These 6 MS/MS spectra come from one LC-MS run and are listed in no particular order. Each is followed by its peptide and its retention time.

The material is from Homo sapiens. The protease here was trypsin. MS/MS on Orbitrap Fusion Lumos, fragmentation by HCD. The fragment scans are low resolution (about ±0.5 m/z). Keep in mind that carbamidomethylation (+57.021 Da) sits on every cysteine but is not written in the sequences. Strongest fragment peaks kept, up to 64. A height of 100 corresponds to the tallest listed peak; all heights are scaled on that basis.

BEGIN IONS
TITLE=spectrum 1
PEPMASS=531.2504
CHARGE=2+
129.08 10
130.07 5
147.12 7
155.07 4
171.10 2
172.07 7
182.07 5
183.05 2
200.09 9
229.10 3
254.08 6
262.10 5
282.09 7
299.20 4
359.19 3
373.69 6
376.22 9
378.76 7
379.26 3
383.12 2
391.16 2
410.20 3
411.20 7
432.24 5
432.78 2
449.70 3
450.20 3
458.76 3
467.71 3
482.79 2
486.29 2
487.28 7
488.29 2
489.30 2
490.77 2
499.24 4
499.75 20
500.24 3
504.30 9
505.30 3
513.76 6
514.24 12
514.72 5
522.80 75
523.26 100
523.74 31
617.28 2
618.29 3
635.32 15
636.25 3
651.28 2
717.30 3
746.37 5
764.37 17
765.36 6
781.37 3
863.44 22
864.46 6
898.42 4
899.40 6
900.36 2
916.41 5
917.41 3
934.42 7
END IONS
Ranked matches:
1) [Gln->pyro-Glu]-QAVEM[Oxidation]KNDK [very strong, 99%]
Ions assigned:
129.08	y1-18
147.12	y1
155.07	a2
254.08	a3
262.10	y2
282.09	b3
359.19	y3-17
376.22	y3
411.20	b4
486.29	y4-18
487.28	y4-17
488.29	y4-17 isotope
504.30	y4
505.30	y4 isotope
651.28	y5
898.42	b8-17
Recorded at 15.1 min

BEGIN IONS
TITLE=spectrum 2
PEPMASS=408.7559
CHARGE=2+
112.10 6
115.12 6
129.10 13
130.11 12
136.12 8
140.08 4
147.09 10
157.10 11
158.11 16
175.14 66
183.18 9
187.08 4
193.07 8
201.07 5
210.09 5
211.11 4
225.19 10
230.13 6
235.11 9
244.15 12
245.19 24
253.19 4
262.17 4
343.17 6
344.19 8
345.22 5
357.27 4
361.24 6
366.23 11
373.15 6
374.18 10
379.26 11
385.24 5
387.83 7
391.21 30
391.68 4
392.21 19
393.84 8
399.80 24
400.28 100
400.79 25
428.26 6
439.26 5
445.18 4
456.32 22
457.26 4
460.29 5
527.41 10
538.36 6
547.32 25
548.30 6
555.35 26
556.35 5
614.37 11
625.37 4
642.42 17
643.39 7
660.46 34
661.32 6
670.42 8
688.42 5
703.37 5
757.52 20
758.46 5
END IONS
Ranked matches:
1) RLSVVSR [very strong, 99%]
Ions assigned:
129.10	a1
157.10	y1-18
158.11	y1-17
175.14	y1
244.15	y2-18
245.19	y2-17
253.19	b2-17
262.17	y2
343.17	y3-18
344.19	y3-17
357.27	b3
361.24	y3
399.80	prec-18^2+
439.26	b4-17
456.32	b4
457.26	b4 isotope
460.29	y4
527.41	a5
538.36	b5-17
547.32	y5
548.30	y5 isotope
555.35	b5
556.35	b5 isotope
614.37	a6
625.37	b6-17
642.42	b6
660.46	y6
661.32	y6 isotope
Recorded at 24.4 min

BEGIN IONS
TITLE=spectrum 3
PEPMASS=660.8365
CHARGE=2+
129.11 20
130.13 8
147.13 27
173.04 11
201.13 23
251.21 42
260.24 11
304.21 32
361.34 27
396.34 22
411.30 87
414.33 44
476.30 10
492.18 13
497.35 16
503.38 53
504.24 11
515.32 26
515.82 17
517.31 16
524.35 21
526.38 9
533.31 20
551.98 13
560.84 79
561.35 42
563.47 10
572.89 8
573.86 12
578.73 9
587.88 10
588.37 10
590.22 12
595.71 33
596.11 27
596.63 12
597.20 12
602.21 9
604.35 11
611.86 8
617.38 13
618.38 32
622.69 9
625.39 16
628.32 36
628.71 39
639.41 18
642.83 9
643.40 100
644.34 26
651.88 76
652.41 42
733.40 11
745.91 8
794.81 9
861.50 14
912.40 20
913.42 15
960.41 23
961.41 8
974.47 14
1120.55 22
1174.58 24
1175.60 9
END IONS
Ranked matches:
1) AESGDKEKDTLK [very strong, 99%]
Ions assigned:
129.11	y1-18
147.13	y1
173.04	a2
201.13	b2
260.24	y2
361.34	y3
476.30	y4
517.31	y9^2+
560.84	y10^2+
588.37	b6
604.35	y5
625.39	y11^2+
651.88	prec-18^2+
733.40	y6
861.50	y7
960.41	b9
961.41	b9 isotope
1120.55	y10
1174.58	b11
1175.60	b11 isotope
Recorded at 13.8 min

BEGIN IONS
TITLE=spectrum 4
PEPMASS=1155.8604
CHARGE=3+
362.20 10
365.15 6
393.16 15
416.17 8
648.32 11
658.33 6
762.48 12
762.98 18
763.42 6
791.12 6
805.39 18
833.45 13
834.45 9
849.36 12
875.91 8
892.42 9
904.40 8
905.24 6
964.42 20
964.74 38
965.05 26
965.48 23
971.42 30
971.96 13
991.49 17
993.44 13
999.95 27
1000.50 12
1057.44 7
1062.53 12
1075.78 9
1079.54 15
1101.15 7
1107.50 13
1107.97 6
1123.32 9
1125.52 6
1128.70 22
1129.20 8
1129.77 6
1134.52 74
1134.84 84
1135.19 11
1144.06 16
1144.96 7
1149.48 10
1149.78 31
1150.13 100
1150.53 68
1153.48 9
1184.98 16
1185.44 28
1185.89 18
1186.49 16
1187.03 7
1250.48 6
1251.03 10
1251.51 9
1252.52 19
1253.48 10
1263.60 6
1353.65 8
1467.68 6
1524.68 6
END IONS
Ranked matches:
1) RGSDELFSTCVTNGPFIM[Oxidation]SSNSASAANGNDSKK [very strong, 99%]
Ions assigned:
362.20	y3
416.17	b4
648.32	y6
658.33	b6
762.48	y7
762.98	b14^2+
805.39	b7
833.45	y8
849.36	y17^2+
875.91	b16-18^2+
892.42	b8
904.40	y9
905.24	y9 isotope
965.48	a9
971.42	y19^2+
991.49	y10
993.44	b9
999.95	y20^2+
1062.53	y11
1107.97	y22^2+
1125.52	a10
1149.48	y12
1153.48	b10
1252.52	b11
1253.48	b11 isotope
1263.60	y13
1353.65	b12
1467.68	b13
1524.68	b14
Recorded at 82.7 min

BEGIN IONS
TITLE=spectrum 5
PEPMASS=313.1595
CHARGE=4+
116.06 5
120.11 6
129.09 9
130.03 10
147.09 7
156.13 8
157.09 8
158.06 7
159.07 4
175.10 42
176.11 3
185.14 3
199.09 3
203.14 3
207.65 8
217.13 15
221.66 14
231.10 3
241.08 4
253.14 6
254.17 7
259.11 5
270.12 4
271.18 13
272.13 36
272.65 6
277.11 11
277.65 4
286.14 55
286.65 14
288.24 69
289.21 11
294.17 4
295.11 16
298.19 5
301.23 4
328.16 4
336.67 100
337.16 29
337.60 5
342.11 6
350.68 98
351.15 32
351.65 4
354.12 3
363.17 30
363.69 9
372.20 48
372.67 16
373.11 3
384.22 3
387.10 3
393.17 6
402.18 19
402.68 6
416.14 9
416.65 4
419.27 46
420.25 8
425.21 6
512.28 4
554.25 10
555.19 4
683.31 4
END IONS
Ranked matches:
1) RREEEMMIR [very strong, 99%]
Ions assigned:
129.09	a1
157.09	y1-18 or b2^2+
175.10	y1
221.66	b3^2+
271.18	y2-17
277.11	b4-18^2+
286.14	b4^2+
288.24	y2
295.11	b2-18
350.68	b5^2+
402.18	y3-17
416.14	b6^2+
419.27	y3
420.25	y3 isotope
Recorded at 30.1 min

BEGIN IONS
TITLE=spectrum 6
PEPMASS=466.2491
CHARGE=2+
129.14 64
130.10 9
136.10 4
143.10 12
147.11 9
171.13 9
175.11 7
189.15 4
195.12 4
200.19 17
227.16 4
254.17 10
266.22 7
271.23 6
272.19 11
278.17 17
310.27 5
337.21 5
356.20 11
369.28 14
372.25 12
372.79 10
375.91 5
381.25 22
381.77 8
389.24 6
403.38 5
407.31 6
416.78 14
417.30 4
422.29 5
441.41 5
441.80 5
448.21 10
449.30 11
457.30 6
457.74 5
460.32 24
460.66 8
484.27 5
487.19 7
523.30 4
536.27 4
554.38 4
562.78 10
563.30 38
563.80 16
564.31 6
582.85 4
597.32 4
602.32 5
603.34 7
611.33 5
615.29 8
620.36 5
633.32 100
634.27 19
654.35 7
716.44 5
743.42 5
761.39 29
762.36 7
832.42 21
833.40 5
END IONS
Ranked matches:
1) VAKPEEMK [very strong, 99%]
Ions assigned:
129.14	y1-18
143.10	a2
147.11	y1
171.13	b2
271.23	a3
278.17	y2
372.25	y6-18^2+
381.25	y6^2+
389.24	y3-18
407.31	y3
416.78	y7^2+
457.30	prec-18^2+
536.27	y4
615.29	y5-18
633.32	y5
634.27	y5 isotope
654.35	b6
743.42	y6-18
761.39	y6
762.36	y6 isotope
832.42	y7
833.40	y7 isotope
Recorded at 18.0 min